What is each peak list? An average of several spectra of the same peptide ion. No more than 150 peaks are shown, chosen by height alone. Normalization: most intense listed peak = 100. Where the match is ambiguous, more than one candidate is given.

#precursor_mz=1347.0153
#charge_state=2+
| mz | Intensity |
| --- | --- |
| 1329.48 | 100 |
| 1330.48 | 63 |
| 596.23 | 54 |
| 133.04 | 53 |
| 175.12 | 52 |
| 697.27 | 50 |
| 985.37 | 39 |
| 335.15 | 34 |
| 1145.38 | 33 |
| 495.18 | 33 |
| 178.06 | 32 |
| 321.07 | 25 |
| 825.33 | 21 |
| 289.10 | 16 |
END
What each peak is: 175.12 y1+ +R, 335.15 y2+ +C(+57.02), 495.18 y3+ +C(+57.02), 596.23 y4+ +T, 697.27 y5+ +T, 825.33 y6+ +Q, 985.37 y7+ +C(+57.02), 1329.48 y10+ +PSC(+57.02), 289.10 int(C(+57.02)Q), 321.07 int(C(+57.02)C(+57.02)), 133.04 imm C(cam), 1330.48 y10+ 13C
Top hit: QSVC(+57.02)C(+57.02)QPTC(+57.02)SRPSC(+57.02)C(+57.02)QTTC(+57.02)C(+57.02)R [fairly high, 90%]
Molecular formula: C98H165N37O38S7; Theoretical neutral mass: 2692.0161 Da; Matched intensity: 89%; Protein: Keratin-associated protein 4-9 (KRTAP4-9, Q9BYQ8)

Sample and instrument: The sample was sourced from Homo sapiens. Fragmented by HCD.